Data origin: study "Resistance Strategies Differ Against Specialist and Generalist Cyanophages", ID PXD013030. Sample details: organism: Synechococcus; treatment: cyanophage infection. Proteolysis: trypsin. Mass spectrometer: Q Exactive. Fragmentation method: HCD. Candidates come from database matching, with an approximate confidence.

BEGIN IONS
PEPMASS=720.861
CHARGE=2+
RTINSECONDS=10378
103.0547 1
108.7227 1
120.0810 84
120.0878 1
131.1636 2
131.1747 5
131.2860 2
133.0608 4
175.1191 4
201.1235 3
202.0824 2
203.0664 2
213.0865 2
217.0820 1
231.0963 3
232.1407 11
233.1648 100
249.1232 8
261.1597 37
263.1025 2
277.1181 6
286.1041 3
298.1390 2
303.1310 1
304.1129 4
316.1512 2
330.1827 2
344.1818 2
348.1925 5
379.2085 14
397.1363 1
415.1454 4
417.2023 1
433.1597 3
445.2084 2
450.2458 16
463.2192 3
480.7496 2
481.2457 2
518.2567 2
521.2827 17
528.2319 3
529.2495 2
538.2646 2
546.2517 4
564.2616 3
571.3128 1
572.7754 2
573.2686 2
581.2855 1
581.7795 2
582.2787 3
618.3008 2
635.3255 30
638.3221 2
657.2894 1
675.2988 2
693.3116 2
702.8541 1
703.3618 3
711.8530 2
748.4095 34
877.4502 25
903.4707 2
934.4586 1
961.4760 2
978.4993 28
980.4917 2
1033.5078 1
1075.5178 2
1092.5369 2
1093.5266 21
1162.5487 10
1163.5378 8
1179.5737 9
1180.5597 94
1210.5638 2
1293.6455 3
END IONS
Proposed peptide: FLSN(+0.98)TELNAAFGR, probability 99%
Intensity explained: 88%
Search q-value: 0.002
Precursor neutral mass: 1439.707 Da
Labelled peaks: 233.1648 (a(2)) | 1180.5597 (y(11)) | 120.0810 (imm(F)) | 261.1597 (b(2)) | 748.4095 (y(7)) | 635.3255 (y(6)) | 978.4993 (y(9)) | 877.4502 (y(8)) | 1093.5266 (y(10)) | 521.2827 (y(5)) | 450.2458 (y(4)) | 379.2085 (y(3)) | 232.1407 (y(2)) | 1162.5487 (y(11)-H2O) | 1163.5378 (y(11)-NH3) | 348.1925 (b(3)) | 175.1191 (y(1)) | 304.1129 (int(SN(+0.98)T)) | 546.2517 (b(5)-H2O) | 201.1235 (int(LS)) | 286.1041 (int(SN(+0.98)T-H2O)) | 231.0963 (int(TE)) | 463.2192 (b(4)) | 433.1597 (int(SN(+0.98)TE)) | 1293.6455 (y(12)) | 564.2616 (b(5)) | 618.3008 (y(6)-NH3) | 675.2988 (b(6)-H2O) | 581.7795 (y(11)-H2O^2) | 711.8530 (parent-H2O^2) | 638.3221 (y(12)-H2O^2) | 693.3116 (b(6)) | 316.1512 (int(LSN(+0.98))) | 1075.5178 (y(10)-H2O) | 203.0664 (int(SN(+0.98))) | 481.2457 (y(9)-NH3^2) | 445.2084 (b(4)-H2O) | 480.7496 (y(9)-H2O^2) | 330.1827 (b(3)-H2O) | 538.2646 (y(10)-H2O^2) | 213.0865 (int(TE-H2O)) | 961.4760 (y(9)-NH3) | 298.1390 (int(LSN(+0.98)-H2O)) | 344.1818 (int(TEL)) | 217.0820 (int(N(+0.98)T))